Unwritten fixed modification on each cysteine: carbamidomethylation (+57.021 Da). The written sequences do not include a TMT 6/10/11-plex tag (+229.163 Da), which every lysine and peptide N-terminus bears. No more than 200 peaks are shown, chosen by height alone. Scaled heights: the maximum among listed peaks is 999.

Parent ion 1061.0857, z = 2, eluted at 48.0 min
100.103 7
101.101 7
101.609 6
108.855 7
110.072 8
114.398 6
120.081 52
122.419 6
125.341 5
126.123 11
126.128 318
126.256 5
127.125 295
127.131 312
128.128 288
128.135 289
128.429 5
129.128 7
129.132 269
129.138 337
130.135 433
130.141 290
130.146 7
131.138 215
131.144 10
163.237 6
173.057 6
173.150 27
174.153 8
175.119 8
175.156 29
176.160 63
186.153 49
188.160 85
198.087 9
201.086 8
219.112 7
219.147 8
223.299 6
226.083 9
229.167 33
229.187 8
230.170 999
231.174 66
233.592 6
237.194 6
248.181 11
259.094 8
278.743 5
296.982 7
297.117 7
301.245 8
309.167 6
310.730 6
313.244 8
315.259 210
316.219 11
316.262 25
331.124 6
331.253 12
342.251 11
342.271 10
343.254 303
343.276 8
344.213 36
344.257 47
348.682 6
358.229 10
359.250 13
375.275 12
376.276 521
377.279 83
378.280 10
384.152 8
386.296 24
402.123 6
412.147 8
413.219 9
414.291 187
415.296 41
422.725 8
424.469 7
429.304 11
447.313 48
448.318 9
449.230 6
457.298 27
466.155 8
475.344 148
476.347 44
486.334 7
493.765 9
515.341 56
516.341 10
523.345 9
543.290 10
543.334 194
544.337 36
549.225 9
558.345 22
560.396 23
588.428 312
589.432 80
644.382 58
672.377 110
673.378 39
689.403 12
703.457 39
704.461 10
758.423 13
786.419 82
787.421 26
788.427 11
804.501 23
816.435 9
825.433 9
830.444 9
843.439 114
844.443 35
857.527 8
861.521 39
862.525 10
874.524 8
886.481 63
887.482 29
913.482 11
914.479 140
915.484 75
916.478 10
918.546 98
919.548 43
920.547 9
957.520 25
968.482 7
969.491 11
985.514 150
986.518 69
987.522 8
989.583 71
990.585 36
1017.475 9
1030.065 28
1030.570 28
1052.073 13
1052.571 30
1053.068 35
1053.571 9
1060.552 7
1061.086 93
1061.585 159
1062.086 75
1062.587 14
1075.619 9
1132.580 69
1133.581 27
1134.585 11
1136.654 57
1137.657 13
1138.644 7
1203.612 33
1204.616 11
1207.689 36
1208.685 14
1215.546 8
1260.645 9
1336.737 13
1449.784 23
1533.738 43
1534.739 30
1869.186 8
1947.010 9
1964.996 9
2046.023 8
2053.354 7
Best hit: IAEENGAAFAGGTDLVK
Estimated probability: 99%
Mass error: +2.3 ppm | Share of listed intensity explained: 89% | Protein match: Large ribosomal subunit protein uL1m (Mrpl1, Q99N96) | Residues: 174-190 | Protein's organism: Mus musculus | Neutral mass: 2120.157 Da
Ion assignments: 120.081 = immonium F, 126.123 = tag reporter, 126.128 = tag reporter, 127.125 = tag reporter, 127.131 = tag reporter, 128.128 = tag reporter, 128.135 = tag reporter, 129.128 = tag reporter, 129.132 = tag reporter, 129.138 = tag reporter, 130.135 = tag reporter, 130.141 = tag reporter, 130.146 = tag reporter, 131.138 = tag reporter, 131.144 = tag reporter, 201.086 = int. AE, 219.112 = int. AF, 230.170 = cleaved tag, 231.174 = cleaved tag iso1, 259.094 = int. EE, 315.259 = a1, 316.262 = a1 iso1, 331.124 = int. GGTD, 343.254 = b1, 344.257 = b1 iso1, 359.250 = y1-NH3, 376.276 = y1, 377.279 = y1 iso1, 378.280 = y1 iso2, 386.296 = a2, 414.291 = b2, 415.296 = b2 iso1, 475.344 = y2, 476.347 = y2 iso1, 515.341 = a3, 516.341 = a3 iso1, 543.334 = b3, 544.337 = b3 iso1, 588.428 = y3, 589.432 = y3 iso1, 644.382 = a4, 672.377 = b4, 673.378 = b4 iso1, 703.457 = y4, 704.461 = y4 iso1, 758.423 = a5, 786.419 = b5, 787.421 = b5 iso1, 788.427 = b5 iso2, 804.501 = y5, 825.433 = b6-H2O, 843.439 = b6, 844.443 = b6 iso1, 861.521 = y6, 862.525 = y6 iso1, 886.481 = a7, 887.482 = a7 iso1, 914.479 = b7, 915.484 = b7 iso1, 918.546 = y7, 919.548 = y7 iso1, 920.547 = y7 iso2, 957.520 = a8, 968.482 = b8-NH3, 985.514 = b8, 986.518 = b8 iso1, 987.522 = b8 iso2, 989.583 = y8, 990.585 = y8 iso1, 1052.073 = precursor-H2O^2, 1052.571 = precursor-NH3^2, 1053.068 = precursor-NH3^2 iso1, 1053.571 = precursor-NH3^2 iso2, 1061.086 = precursor^2, 1061.585 = precursor^2 iso1, 1062.086 = precursor^2 iso2, 1062.587 = precursor^2 iso3, 1132.580 = b9, 1133.581 = b9 iso1, 1134.585 = b9 iso2, 1136.654 = y9, 1137.657 = y9 iso1, 1203.612 = b10, 1204.616 = b10 iso1, 1207.689 = y10, 1208.685 = y10 iso1, 1260.645 = b11, 1449.784 = y13, 1533.738 = b14, 1534.739 = b14 iso1

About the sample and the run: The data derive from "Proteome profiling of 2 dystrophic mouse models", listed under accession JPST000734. The sample originates from Mus musculus. Experimental condition: strain: C57BL/6 background; material: tibialis anterior muscle; health: mixed: healthy and Duchenne muscular dystrophy models; time: 80 weeks of age; multiplexed genotypes: wild type, mdx, mdx52 (3 mice each); fraction: IEF fraction 26. Proteins were proteolysed with trypsin. The instrument was Q Exactive, and the fragmentation method was HCD.